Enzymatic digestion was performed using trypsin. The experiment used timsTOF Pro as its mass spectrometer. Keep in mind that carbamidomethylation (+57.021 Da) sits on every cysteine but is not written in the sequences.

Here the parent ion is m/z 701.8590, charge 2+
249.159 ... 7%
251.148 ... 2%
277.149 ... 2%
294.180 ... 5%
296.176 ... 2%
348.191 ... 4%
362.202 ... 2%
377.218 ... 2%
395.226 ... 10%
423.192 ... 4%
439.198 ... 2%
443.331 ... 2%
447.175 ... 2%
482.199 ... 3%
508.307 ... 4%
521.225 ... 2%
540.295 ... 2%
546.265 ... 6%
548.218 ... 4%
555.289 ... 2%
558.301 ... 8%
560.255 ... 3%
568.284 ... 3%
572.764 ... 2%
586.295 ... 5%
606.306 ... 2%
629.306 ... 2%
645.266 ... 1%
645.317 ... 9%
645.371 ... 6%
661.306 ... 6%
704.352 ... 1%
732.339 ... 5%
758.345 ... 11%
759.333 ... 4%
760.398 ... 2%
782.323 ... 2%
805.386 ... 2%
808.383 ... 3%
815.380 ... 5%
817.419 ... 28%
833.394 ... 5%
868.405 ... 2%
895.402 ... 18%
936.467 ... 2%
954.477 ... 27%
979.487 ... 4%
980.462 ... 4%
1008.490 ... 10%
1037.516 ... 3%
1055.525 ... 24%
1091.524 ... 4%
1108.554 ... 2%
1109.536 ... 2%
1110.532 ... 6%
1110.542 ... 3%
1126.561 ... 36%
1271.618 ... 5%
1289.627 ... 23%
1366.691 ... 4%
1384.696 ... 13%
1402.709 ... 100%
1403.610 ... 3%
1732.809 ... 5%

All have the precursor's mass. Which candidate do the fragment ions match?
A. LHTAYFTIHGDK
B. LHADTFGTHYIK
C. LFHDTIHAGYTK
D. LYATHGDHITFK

D = LYATHGDHITFK. How many b and y ions match? 5 for A, 4 for B, 2 for C and 17 for D.

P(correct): 0.99
Assigned peaks: 249.16 = a2, 251.15 = int HI, 294.18 = y2, 348.19 = b3, 377.22 = y3-H2O, 395.23 = y3, 439.20 = b8-H2O 2+, 447.18 = int HGDH, 508.31 = y4, 546.27 = b10-H2O 2+, 558.30 = a5, 568.28 = b5-H2O, 586.30 = b5, 645.32 = y11 2+, 645.37 = y5, 758.35 = b7, 760.40 = y6, 817.42 = y7, 895.40 = b8, 936.47 = y8-H2O, 954.48 = y8, 1008.49 = b9, 1037.52 = y9-H2O, 1055.53 = y9, 1091.52 = b10-H2O, 1108.55 = y10-H2O, 1109.54 = b10, 1110.54 = b10 iso1, 1126.56 = y10, 1271.62 = y11-H2O, 1289.63 = y11, 1402.71 = p